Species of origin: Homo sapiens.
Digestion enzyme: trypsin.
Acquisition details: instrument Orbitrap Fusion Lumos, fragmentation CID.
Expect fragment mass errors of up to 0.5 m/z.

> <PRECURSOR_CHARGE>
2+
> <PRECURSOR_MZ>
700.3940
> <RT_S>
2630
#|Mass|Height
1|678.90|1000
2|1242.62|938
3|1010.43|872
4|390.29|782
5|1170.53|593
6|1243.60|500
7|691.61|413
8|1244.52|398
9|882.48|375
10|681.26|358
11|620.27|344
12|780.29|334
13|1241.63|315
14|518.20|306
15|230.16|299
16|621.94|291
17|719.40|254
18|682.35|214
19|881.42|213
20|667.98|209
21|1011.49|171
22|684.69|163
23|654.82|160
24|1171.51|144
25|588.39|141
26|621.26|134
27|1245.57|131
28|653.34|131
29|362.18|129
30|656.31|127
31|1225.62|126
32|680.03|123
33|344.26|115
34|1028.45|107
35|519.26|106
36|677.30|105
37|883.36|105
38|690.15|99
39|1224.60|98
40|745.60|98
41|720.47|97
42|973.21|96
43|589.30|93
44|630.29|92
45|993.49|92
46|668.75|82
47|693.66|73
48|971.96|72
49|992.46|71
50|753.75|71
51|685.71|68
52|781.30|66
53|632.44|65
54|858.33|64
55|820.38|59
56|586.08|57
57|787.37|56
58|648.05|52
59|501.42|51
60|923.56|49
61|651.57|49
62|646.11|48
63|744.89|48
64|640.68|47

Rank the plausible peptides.
(tmt)-C(cam)QYVTE(me)K(tmt)
Confidence: 0.90

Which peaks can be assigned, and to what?
362.18: a1
390.29: b1
518.20: b2
519.26: y2
620.27: y3
621.26: y3 iso1
653.34: a3
681.26: b3
691.61: p-H2O(2+)
719.40: y4
720.47: y4 iso1
780.29: b4
781.30: b4 iso1
881.42: b5
882.48: y5
883.36: y5 iso1
992.46: y6-H2O
993.49: y6-NH3
1010.43: y6
1011.49: y6 iso1

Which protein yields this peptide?
Fructose-bisphosphate aldolase C (ALDOC, P09972), residues 202 to 208 (other genes whose proteins hold it: 2).

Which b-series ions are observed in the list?
b1, b2, b3, b4 and b5.

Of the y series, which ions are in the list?
y2, y3, y4, y5 and y6.

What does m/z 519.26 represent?
The m/z 519.26 peak is y2, meaning the last 2 residues (EK), charge 1+.